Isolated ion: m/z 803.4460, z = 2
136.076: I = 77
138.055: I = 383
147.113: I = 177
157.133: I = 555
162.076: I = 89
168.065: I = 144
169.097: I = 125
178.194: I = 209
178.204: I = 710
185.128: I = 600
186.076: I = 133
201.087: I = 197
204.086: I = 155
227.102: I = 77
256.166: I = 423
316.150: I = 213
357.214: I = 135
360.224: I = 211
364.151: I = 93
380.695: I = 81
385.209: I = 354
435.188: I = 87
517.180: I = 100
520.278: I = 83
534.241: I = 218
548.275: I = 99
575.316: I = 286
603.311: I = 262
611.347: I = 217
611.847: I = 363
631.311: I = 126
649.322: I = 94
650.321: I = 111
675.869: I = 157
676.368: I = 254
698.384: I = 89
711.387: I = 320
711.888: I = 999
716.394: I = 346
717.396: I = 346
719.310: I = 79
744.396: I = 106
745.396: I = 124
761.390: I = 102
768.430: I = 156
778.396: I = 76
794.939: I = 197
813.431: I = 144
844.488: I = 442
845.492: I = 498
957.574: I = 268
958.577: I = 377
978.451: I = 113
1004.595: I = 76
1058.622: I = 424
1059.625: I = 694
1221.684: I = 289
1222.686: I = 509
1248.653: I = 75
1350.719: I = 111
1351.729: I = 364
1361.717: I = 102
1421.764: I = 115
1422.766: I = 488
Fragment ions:
136.076: imm. Y
147.113: y1
157.133: a2
185.128: b2
256.166: b3
357.214: a4
360.224: y4
364.151: AEY internal
385.209: b4
520.278: a5
548.275: b5
603.311: y6
611.347: y11^2+
631.311: b6-18
649.322: b6
675.869: y12^2+
676.368: y12^2+ isotope
698.384: y7-18
711.387: y13^2+
716.394: y7
744.396: b7-18
794.939: prec-17^2+
844.488: y8
957.574: y9
1058.622: y10
1221.684: y11
1350.719: y12
1421.764: y13
Proposed peptide: AIAEYTIKINEGGVK
Match confidence: 99%
Competing matches: none found
Modifications: none | Chemical formula: C72H120N18O23 | Precursor mass error: +0.0 ppm | Share of listed intensity explained: 42% | Backbone bonds with an ion: 10 of 14 | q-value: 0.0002

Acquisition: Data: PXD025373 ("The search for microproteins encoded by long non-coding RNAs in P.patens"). Derived from Physcomitrium patens. Sample conditions: material: gametophore; extract: endogenous peptides. The peptides under study were measured in the absence of a protease digestion step. Data were collected with HCD fragmentation on Q Exactive HF.